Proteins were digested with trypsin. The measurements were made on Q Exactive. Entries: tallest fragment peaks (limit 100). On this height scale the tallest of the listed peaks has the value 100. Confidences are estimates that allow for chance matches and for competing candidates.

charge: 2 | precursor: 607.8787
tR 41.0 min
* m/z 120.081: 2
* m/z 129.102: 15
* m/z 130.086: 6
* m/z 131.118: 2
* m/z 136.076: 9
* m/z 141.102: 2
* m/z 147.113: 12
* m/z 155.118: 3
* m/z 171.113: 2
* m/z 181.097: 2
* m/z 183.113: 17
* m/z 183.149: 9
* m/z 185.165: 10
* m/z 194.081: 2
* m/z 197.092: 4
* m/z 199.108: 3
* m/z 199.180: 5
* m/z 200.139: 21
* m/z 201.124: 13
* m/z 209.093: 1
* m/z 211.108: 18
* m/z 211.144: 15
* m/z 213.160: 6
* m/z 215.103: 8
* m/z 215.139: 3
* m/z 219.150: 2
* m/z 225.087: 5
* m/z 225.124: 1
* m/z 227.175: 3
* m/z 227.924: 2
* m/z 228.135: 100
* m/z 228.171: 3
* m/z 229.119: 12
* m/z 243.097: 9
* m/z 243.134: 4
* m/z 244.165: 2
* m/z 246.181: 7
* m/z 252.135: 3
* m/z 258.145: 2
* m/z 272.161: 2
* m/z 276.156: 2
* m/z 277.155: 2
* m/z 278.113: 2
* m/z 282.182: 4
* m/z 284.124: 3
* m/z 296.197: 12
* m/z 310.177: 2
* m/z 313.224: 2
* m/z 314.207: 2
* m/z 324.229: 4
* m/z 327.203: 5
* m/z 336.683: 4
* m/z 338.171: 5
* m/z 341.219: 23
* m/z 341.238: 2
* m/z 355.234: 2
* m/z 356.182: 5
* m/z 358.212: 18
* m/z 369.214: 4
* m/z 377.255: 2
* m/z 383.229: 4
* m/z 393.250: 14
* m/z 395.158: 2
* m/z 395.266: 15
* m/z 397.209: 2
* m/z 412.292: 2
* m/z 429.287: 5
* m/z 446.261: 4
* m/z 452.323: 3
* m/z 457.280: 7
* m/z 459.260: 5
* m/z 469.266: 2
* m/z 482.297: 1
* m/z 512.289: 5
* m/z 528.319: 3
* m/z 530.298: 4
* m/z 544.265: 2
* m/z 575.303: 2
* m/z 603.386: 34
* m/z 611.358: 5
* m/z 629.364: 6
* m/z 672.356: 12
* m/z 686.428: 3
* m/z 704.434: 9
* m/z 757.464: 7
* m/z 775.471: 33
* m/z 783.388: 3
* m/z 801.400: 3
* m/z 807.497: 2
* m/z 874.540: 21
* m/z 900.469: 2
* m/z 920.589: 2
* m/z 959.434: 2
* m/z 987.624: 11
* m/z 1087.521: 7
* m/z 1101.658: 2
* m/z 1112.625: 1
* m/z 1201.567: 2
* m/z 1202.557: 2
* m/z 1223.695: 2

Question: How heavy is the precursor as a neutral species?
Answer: It comes to 1213.743 Da, via (m/z − 1.00728) × 2.

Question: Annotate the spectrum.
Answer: y(1)+ (147.11); y(2)+ (246.18); y(3)+ (393.25); y(5)+ (603.39); y(6)+ (704.43); y(7)+ (775.47); y(8)+ (874.54); y(9)+ (987.62); y(10)+ (1101.66); b(2)+ (228.14); b(3)+ (341.22); y(1)-H2O+ (129.10); y(1)-NH3+ (130.09); y(2)-H2O+ (228.17); y(6)-H2O+ (686.43); y(7)-H2O+ (757.46); b(2)-NH3+ (211.11); a(2)+ (200.14); a(3)+ (313.22); VA internal (171.11); TP-H2O internal (181.10); PL-CO internal (183.15); LV-CO internal (185.17); TP internal (199.11); PL internal (211.14); LV internal (213.16); VAT internal (272.16); NLV internal (327.20); PLF internal (358.21); VATP internal (369.21); ATPL internal (383.23); PLFV internal (457.28); TPLF internal (459.26); imm. F (120.08)

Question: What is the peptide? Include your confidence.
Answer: LNLVATPLFVK (99%)

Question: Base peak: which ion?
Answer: That's b(2)+ at m/z 228.135, in other words the first 2 residues (LN), charge 1+.

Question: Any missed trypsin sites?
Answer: It has none.

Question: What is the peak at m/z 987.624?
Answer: Assignment for m/z 987.624: y(9)+, i.e. the last 9 residues (LVATPLFVK), charge 1+.

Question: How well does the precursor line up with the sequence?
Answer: The deviation from the calculated m/z of 607.8790 is -0.5 ppm.